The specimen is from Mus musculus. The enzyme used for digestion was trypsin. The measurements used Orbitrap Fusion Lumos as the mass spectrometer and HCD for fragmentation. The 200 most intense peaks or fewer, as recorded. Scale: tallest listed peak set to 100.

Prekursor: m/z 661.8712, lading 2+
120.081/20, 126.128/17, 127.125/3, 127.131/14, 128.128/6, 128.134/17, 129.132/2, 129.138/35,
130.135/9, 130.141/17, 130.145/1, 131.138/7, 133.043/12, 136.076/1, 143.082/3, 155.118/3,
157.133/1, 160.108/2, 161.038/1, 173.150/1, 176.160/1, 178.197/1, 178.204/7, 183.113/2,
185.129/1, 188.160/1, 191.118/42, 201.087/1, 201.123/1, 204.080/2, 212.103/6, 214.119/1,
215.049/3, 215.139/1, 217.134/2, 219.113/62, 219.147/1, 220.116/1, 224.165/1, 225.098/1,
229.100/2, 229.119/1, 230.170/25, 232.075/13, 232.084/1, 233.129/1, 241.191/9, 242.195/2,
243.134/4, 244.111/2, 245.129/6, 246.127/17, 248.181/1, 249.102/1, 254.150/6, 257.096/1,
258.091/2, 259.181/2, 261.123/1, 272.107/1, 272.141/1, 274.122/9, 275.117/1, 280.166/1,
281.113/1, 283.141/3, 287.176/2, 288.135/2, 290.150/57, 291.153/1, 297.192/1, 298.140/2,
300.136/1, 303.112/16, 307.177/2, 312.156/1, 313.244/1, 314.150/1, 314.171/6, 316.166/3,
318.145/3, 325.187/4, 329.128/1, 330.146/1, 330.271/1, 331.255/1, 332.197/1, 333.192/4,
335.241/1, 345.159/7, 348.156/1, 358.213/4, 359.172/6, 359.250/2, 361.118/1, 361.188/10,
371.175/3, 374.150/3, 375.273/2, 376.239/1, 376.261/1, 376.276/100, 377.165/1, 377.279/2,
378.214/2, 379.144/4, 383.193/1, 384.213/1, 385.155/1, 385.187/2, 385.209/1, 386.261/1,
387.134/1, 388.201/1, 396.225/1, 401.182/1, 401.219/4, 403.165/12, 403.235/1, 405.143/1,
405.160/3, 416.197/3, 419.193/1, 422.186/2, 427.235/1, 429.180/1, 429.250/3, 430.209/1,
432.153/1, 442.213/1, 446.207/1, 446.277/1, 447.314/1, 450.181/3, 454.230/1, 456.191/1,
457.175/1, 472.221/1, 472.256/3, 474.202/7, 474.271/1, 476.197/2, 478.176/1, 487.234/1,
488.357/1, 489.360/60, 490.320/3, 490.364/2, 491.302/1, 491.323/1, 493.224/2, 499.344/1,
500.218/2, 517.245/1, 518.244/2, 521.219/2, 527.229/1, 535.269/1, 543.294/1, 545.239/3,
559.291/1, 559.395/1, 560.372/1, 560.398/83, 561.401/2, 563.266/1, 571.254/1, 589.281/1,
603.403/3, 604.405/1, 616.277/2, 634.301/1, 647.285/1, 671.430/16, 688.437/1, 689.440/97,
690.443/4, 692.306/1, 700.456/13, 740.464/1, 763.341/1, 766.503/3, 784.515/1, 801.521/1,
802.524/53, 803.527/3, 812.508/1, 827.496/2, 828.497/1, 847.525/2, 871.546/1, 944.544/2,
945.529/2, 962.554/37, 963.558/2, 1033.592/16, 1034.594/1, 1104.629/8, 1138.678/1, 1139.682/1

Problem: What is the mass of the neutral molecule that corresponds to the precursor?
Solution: Taking the proton mass 1.00728 off the m/z and then multiplying by 2 gives 1321.728 Da.

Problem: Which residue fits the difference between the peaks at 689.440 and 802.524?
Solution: Here the gap is 113.084, a match for leucine or isoleucine (L/I) with its residue mass of 113.084.

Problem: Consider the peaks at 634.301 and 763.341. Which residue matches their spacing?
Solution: For a gap of 129.040, the match is glutamate (E), with residue mass 129.043.

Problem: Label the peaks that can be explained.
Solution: 120.081 imm F; 126.128 reporter; 127.125 reporter; 127.131 reporter; 128.128 reporter; 128.134 reporter; 129.132 reporter; 129.138 reporter; 130.135 reporter; 130.141 reporter; 130.145 reporter; 131.138 reporter; 133.043 imm C(cam); 143.082 int(AA); 157.133 int(AI-CO); 185.129 int(AI); 191.118 a2+; 201.087 int(EA); 204.080 int(AC(+57.02)-CO); 215.139 int(LE-CO); 219.113 b2+; 220.116 b2+ isotope; 230.170 intact tag; 232.075 int(AC(+57.02)); 243.134 int(LE); 246.127 int(C(+57.02)L-CO); 272.141 b3-H2O+; 274.122 int(C(+57.02)L); 290.150 b3+; 291.153 b3+ isotope; 303.112 int(AAC(+57.02)); 314.171 int(LEA); 333.192 a4+; 345.159 int(AC(+57.02)L); 359.250 y1-NH3+; 361.188 b4+; 376.276 y1+; 377.279 y1+ isotope; 385.155 int(C(+57.02)LE-H2O); 403.165 int(C(+57.02)LE); 416.197 int(AAC(+57.02)L); 450.181 int(FAAC(+57.02)); 474.202 int(AC(+57.02)LE); 489.360 y2+; 490.364 y2+ isotope; 493.224 a5+; 521.219 b5+; 560.398 y3+; 561.401 y3+ isotope; 634.301 b6+; 671.430 y4-H2O+; 689.440 y4+; 690.443 y4+ isotope; 763.341 b7+; 784.515 y5-H2O+; 802.524 y5+; 803.527 y5+ isotope; 944.544 y6-H2O+; 945.529 y6-NH3+; 962.554 y6+; 963.558 y6+ isotope; 1033.592 y7+; 1034.594 y7+ isotope; 1104.629 y8+

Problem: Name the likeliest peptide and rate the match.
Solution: AFAAC(+57.02)LEAIK(+229.16) (prob. 0.99)